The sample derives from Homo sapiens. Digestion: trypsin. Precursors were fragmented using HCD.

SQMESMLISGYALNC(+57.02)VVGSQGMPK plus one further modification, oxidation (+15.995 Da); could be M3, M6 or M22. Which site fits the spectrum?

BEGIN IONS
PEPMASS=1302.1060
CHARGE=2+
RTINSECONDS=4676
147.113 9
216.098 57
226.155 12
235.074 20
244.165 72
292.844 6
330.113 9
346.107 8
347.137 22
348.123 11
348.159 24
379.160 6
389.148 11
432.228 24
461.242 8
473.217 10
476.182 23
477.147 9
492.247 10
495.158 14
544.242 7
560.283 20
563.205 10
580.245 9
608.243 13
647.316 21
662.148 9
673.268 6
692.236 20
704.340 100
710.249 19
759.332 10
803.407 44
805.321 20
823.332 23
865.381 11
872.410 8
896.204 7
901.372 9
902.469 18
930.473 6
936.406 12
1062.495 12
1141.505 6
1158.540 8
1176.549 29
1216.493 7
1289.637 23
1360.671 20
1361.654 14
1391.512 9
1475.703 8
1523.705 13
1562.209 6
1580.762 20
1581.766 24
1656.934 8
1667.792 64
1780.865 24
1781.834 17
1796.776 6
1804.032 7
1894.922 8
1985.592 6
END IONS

The site is M6, and the peptide is written SQMESM(+15.99)LISGYALNC(+57.02)VVGSQGMPK. When tested against b3 at 347.137, b4 at 476.182 and b5 at 563.205, the placement at M6 holds and the placement at M3 does not. M6 fits y7 at 704.340, y8 at 803.407 and y16 at 1667.792; the alternative, M22, fails to.

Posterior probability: 99%
Identified fragments:
y1 147.113
b2 216.098
y2-H2O 226.155
internal-SM(+15.99) 235.074
y2 244.165
b3-NH3 330.113
b3 347.137
internal-MES 348.123
internal-SM(+15.99)L 348.159
internal-SGYA 379.160
internal-QME 389.148
y4 432.228
internal-SM(+15.99)LI 461.242
internal-NC(+57.02)VV 473.217
b4 476.182
internal-MESM(+15.99) 495.158
y5 560.283
b5 563.205
y6 647.316
b6-H2O 692.236
y7 704.340
b6 710.249
b7-CH4SO 759.332
y8 803.407
b7-H2O 805.321
b7 823.332
y9 902.469
b8 936.406
y10 1062.495
y11-H2O 1158.540
y11 1176.549
y12 1289.637
y13 1360.671
y15 1580.762
y15 13C 1581.766
y16 1667.792
y17 1780.865